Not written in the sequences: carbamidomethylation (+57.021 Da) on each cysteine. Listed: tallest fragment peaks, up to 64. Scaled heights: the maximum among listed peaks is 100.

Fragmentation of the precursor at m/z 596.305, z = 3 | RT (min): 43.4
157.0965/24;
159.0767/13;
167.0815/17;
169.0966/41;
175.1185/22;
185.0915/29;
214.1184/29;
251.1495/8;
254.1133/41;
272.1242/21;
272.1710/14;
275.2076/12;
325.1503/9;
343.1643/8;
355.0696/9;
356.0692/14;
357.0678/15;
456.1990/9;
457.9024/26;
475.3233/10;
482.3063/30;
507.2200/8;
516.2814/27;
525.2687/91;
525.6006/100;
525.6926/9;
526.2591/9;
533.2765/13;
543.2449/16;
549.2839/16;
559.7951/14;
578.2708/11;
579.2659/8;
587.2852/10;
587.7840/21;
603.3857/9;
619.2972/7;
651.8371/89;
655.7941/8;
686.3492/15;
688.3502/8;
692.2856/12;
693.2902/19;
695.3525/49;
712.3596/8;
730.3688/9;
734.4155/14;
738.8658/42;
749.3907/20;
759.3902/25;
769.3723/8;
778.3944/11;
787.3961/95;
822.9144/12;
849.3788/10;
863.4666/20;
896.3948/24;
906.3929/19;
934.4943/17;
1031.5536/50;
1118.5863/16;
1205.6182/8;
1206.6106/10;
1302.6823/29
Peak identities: 275.2076 -> y(2) +KK, 475.3233 -> y(4) +SL, 603.3857 -> y(5) +Q, 734.4155 -> y(6) +M, 863.4666 -> y(7) +E, 934.4943 -> y(8) +A, 1031.5536 -> y(9) +P, 516.2814 -> y(9)^2, 1118.5863 -> y(10) +S, 559.7951 -> y(10)^2, 1205.6182 -> y(11) +S, 1302.6823 -> y(12) +P, 651.8371 -> y(12)^2, 695.3525 -> y(13)^2 +S, 738.8658 -> y(14)^2 +S, 787.3961 -> y(15)^2 +P, 525.2687 -> y(15)^3, 822.9144 -> y(16)^2 +A, 214.1184 -> b(3) +AAA, 686.3492 -> y(13)-18^2, 778.3944 -> y(15)-18^2, 157.0965 -> int. PS-28, 167.0815 -> int. PS-18, 169.0966 -> int. AP, 185.0915 -> int. PS, 254.1133 -> int. PSS-18, 272.1242 -> int. PSS, 525.6006 -> y(15)^3 isotope
Plausible peptides:
- AAAPSSPSSPAEMQSLKK - 99%
Mods: none | Elemental formula: C75H127N21O27S | Bond coverage: 14 of 17 | Precursor neutral mass: 1785.893 Da | Order not fixed by the main ion series: S15-L16

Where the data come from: Species: Cricetulus griseus. Cells were lysed in RIPA buffer with sonication, then digested with trypsin by semi-automated SP3. Peptides were separated by nano C18 reversed-phase LC with a 150 min gradient and analysed by Orbitrap DDA (top 20 HCD) in positive mode. Experimental condition: strain: CHO-K1 (monoclonal antibody producing); material: cells; medium: SFM-II; treatment: temperature shift to 31 °C. Proteolysis: trypsin. Acquisition: HCD on Orbitrap Eclipse.